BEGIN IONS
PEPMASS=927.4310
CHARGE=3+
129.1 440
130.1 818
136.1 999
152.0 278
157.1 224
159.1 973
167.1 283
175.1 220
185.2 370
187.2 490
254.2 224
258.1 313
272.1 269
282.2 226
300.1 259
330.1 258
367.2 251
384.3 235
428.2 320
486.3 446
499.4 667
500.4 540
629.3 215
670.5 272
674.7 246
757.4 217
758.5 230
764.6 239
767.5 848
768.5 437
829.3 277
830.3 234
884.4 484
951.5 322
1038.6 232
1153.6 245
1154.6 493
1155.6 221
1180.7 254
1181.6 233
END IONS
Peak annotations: no assignments
Possible sequences: no peptide assigned
Observed mass: 2779.271 Da

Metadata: The sample was sourced from Mus musculus. The experiment used Orbitrap Fusion Lumos as its mass spectrometer. Low-resolution MS/MS; allow 0.5 m/z on fragment masses.